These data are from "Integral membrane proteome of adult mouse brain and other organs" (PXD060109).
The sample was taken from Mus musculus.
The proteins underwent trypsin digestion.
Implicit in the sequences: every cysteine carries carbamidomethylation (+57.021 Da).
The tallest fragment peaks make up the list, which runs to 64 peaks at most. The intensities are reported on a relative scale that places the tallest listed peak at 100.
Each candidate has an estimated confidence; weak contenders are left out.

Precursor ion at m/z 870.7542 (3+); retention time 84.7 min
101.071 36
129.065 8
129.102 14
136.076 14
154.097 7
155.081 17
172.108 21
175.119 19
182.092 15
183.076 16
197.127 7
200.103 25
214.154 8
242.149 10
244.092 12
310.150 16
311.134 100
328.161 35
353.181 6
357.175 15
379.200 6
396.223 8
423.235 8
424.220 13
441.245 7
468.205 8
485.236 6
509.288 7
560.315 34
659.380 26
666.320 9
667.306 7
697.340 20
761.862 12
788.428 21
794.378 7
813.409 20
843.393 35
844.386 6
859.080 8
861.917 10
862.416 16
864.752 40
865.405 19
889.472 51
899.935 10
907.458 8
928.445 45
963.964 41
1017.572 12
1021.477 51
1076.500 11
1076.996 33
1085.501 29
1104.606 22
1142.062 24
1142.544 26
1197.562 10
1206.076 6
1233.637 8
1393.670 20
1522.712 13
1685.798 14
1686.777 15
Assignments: y1 = 175.119, y5 = 560.315, y6 = 659.380, y7 = 788.428, y8 = 889.472, y9 = 1017.572, y9 2+ = 509.288, y10 = 1104.606, y11 = 1233.637, y12 = 1393.670, y12 2+ = 697.340, y13 = 1522.712, y13 2+ = 761.862, y14 2+ = 843.393, y15 2+ = 899.935, y16 2+ = 928.445, y17 2+ = 963.964, y18 2+ = 1021.477, y19 2+ = 1085.501, y21 2+ = 1206.076, b2 = 200.103, b3 = 328.161, b4 = 441.245, y19-H2O 2+ = 1076.500, y19-NH3 2+ = 1076.996, y21-NH3 2+ = 1197.562, b2-H2O = 182.092, b2-NH3 = 183.076, b3-H2O = 310.150, b3-NH3 = 311.134, b4-H2O = 423.235, b4-NH3 = 424.220, b6-H2O = 666.320, b6-NH3 = 667.306, b8-H2O = 794.378, b9-H2O = 907.458, a1 = 101.071, a2 = 172.108, precursor-H2O 3+ = 864.752, int. AG = 129.065, int. QL-CO = 214.154, int. QL = 242.149, int. QD = 244.092, int. LQD = 357.175, int. QLQD = 485.236, imm(Y) = 136.076
Assignment: QAQLQDAGIYECESKTEVGSQLR 0.99
Mods: only the fixed ones | Error: +0.6 ppm | Backbone bonds with an ion: 18 of 22 | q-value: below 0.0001